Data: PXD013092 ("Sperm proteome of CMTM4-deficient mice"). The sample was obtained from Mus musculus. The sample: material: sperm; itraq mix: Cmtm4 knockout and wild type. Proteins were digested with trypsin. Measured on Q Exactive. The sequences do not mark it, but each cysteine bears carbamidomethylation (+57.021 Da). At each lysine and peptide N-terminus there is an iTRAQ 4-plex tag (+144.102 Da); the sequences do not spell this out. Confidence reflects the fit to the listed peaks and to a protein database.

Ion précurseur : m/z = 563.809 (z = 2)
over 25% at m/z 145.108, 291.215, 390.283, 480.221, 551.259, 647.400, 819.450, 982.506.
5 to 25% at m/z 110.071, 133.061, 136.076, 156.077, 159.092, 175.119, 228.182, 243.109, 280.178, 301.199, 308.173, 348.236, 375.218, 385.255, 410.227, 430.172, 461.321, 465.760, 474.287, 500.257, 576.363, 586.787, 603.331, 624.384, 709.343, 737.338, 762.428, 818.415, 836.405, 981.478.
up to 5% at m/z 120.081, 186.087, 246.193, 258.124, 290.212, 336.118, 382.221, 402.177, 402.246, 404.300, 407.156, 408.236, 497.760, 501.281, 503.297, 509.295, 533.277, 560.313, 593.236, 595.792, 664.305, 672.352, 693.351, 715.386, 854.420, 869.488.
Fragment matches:
- 136.076: Imm-Y
- 145.108: tag ion
- 159.092: Imm-W
- 258.124: AW internal
- 280.178: a1
- 291.215: y1
- 308.173: b1
- 390.283: y2
- 410.227: y6 2+
- 430.172: GDAW internal
- 480.221: b3
- 551.259: b4
- 576.363: y3
- 647.400: y4
- 709.343: a5
- 737.338: b5
- 762.428: y5
- 819.450: y6
- 836.405: b6
Assignment: YGDAWVK
How sure: almost certain
Other contenders: none
PTMs: only the fixed ones
Chemical formula: C48[13C]6H79N11[15N]2O13
Matched intensity: 59%
Bond coverage: 6 of 6
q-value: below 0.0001
Protein match: Acetyl-coenzyme A synthetase 2-like, mitochondrial (Acss1, Q99NB1)
Location: 390-396
Organism: Mus musculus